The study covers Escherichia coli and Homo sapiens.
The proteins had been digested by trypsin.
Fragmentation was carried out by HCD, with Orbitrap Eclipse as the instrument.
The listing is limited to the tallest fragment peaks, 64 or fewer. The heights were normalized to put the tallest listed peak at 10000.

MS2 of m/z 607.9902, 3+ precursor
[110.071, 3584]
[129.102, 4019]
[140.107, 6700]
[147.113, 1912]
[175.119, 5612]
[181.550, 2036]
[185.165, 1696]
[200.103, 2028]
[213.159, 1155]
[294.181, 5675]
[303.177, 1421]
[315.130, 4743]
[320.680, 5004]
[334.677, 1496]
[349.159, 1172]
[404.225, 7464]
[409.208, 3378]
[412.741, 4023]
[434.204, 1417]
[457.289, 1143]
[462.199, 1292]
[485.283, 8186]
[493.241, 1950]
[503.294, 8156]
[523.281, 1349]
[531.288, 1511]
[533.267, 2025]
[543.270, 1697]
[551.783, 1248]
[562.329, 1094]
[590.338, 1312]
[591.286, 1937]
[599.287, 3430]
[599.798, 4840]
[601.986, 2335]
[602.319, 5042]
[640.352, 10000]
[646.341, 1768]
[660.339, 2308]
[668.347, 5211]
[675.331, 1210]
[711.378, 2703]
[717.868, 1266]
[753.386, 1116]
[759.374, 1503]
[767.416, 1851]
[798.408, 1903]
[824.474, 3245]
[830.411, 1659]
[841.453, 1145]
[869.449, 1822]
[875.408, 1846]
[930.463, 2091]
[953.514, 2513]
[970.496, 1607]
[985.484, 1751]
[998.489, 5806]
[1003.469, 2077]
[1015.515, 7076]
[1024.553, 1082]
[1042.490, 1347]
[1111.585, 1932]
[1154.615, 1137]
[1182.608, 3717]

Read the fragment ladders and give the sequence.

For precursor m/z 607.9902 and charge 3+: neutral mass 1820.949 Da.

In the y series, reading runs from the C-terminus and begins at water plus a proton (19.018):
y1 175.119: +156.101 = R
y2 303.177: +128.058 = Q
y3 404.225: +101.048 = T
y4 503.294: +99.069 = V
y5 640.352: +137.058 = H
y 824.474: +184.122 = a gap consistent with A + L/I
y 953.514: +129.040 = E
y 1024.553: +71.039 = A
y 1111.585: +87.032 = S
Beyond the last y ion, up to the whole peptide (MH+): 710.37 = a gap (residues unknown)

b-ion ladder, read starting at the N-terminus, from a single proton (1.007):
b 485.283: +484.276 = a gap (residues unknown)
b 711.378: +226.095 = a gap consistent with E + P
b 798.408: +87.030 = S
b 869.449: +71.041 = A
b 998.489: +129.040 = E
b 1182.608: +184.119 = a gap consistent with A + L/I

Sequence with mass gaps: [484.276 Da][226.095 Da]SAE[184.119 Da]HVTQR.

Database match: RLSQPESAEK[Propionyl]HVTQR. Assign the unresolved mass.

RLSQ accounts for the 484.276 gap (calc. 484.276).
PE accounts for the 226.095 gap (calc. 226.095).
K[Propionyl] accounts for the 184.119 gap (calc. 184.121).
The whole peptide comes to 1820.949 Da, against 1820.949 measured.

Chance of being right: 0.90
Peak labels:
Imm-H	110.071
y1	175.119
y2	303.177
y5^2	320.680
y3	404.225
y6^2	412.741
a4	457.289
b4	485.283
y4	503.294
precursor-H2O^3	601.986
precursor-NH3^3	602.319
y5	640.352
b11^2	660.339
b6	711.378
b7	798.408
y6	824.474
a8	841.453
b8	869.449
y7	953.514
a9	970.496
b9	998.489
y8	1024.553
y9	1111.585
a10	1154.615
b10	1182.608